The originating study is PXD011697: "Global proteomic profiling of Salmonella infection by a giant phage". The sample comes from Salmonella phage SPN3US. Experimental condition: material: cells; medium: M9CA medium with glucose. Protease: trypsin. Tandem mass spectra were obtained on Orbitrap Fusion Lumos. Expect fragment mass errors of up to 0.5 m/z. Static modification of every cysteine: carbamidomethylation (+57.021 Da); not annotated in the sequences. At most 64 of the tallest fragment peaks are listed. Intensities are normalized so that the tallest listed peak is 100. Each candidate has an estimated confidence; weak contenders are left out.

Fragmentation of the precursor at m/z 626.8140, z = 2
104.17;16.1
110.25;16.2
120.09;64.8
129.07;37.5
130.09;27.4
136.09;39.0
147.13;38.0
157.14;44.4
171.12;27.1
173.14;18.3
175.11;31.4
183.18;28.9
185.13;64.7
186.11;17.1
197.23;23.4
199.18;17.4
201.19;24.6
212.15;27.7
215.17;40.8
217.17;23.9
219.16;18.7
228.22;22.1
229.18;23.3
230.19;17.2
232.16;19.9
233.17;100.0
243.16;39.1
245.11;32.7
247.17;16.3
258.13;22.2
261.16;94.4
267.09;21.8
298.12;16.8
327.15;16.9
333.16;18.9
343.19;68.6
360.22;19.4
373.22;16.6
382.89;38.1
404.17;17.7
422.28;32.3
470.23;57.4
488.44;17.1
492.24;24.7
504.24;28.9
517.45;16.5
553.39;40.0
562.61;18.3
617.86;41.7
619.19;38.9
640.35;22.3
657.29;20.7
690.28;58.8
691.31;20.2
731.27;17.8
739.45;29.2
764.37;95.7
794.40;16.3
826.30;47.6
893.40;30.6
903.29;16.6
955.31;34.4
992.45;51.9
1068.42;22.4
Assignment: LALEGYSDAWK (fairly confident, 90%)
Molecular formula: C58H85N13O18; Calculated monoisotopic mass: 1251.6136 Da; Precursor mass error: -0.1 ppm; Intensity explained: 20%; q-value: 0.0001
Interpreted peaks: y1-H2O at 129.07; imm(Y) at 136.09; y1 at 147.13; a2 at 157.14; b2 at 185.13; b3 at 298.12; y2 at 333.16; y3 at 404.17; p-H2O^2 at 617.86; y7 at 826.30; y8 at 955.31; y9 at 1068.42